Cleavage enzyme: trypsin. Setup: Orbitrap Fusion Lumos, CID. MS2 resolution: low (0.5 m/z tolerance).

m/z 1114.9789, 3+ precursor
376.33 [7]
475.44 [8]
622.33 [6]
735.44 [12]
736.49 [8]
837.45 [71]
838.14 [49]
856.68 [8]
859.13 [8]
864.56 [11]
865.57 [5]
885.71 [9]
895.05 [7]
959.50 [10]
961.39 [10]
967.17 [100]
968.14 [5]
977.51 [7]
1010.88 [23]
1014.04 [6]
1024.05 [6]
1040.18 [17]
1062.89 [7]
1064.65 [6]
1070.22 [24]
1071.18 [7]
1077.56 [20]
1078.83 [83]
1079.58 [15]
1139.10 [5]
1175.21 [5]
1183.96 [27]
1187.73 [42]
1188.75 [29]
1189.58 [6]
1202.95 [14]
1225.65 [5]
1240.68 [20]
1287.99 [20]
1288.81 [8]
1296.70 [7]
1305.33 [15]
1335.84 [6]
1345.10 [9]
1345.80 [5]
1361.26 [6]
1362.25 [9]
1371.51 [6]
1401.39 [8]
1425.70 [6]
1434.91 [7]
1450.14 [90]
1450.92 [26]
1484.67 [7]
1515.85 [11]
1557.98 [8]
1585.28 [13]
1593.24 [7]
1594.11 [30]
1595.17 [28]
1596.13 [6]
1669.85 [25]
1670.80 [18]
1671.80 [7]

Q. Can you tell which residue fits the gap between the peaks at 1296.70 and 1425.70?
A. The residue mass of glutamate (E) is 129.04, which matches the gap of 129.00.

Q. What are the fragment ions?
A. y1+ = 376.33, y2+ = 475.44, y3+ = 622.33, y4+ = 735.44, y10++ = 837.45, y16+++ = 859.13, y5+ = 864.56, y5+ isotope = 865.57, y11++ = 895.05, y12++ or y6-H2O+ = 959.50, y19+++ = 967.17, y6+ = 977.51, y20+++ = 1010.88, b14++ = 1014.04, y13++ = 1024.05, y22+++ = 1077.56, b15++ = 1078.83, b17++ = 1183.96, y8+ = 1187.73, y8+ isotope = 1188.75, y14++ = 1202.95, b18++ = 1240.68, y16++ = 1287.99, b10+ = 1296.70, y17-H2O++ = 1335.84, y17++ = 1345.10, b20++ = 1361.26, y18++ = 1401.39, b11+ = 1425.70, b21++ = 1434.91, y19++ = 1450.14, y20++ = 1515.85, b13+ = 1669.85, b13+ isotope = 1670.80

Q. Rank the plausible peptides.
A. [Acetyl]-ALSMPLNGLK[TMT6plex]EEDK[TMT6plex]EPLIELFVK[TMT6plex]
P(correct): 0.99

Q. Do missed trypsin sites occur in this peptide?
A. Uncut after K10 and K14; total 2.

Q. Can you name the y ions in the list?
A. y1, y2, y3, y4, y5, y6, y8, y10, y11, y13, y14, y16, y17, y18, y19, y20 and y22.